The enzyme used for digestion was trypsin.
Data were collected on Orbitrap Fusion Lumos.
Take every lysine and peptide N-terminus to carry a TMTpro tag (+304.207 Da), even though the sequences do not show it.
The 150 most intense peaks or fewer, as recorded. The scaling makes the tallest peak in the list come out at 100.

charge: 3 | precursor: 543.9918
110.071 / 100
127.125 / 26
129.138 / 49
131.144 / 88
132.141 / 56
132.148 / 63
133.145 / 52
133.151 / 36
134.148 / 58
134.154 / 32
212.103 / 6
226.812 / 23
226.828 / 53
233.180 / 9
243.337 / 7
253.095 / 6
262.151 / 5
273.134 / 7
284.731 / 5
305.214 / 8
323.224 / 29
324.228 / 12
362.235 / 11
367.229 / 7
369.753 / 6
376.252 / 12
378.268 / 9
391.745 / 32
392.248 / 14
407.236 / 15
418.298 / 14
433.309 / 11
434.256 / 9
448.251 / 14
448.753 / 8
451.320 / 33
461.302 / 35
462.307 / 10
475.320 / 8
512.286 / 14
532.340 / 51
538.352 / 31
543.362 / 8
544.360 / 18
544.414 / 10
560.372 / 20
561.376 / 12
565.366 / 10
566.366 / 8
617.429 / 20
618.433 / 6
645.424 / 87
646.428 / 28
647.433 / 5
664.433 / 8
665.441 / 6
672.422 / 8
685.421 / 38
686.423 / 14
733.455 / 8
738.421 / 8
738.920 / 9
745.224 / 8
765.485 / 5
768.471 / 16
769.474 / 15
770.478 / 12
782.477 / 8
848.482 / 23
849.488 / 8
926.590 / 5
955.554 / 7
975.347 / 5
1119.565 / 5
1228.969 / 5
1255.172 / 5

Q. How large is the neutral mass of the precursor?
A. 1628.954 Da, the result of (m/z minus 1.00728) times 3.

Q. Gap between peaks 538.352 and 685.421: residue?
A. The interval measures 147.069 and matches phenylalanine (F), residue mass 147.068.

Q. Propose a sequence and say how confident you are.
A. AVGLHYFSK, probability 99%

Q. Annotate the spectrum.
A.
m/z 110.071: H immonium
m/z 131.144: tag reporter
m/z 645.424: b4
m/z 132.148: tag reporter
m/z 134.148: tag reporter
m/z 132.141: tag reporter
m/z 133.145: tag reporter
m/z 532.340: b3
m/z 129.138: tag reporter
m/z 685.421: y3
m/z 133.151: tag reporter
m/z 451.320: y1
m/z 391.745: b5++
m/z 134.154: tag reporter
m/z 538.352: y2
m/z 646.428: b4 isotope
m/z 127.125: tag reporter
m/z 848.482: y4
m/z 617.429: a4
m/z 392.248: b5++ isotope
m/z 686.423: y3 isotope
m/z 376.252: b1
m/z 433.309: y1-H2O
m/z 475.320: b2
m/z 305.214: tag ion
m/z 849.488: y4 isotope
m/z 782.477: b5
m/z 618.433: a4 isotope
m/z 647.433: b4 2nd isotope

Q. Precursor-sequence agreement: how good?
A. The theoretical m/z is 543.9918, which gives an error of 0.0 ppm.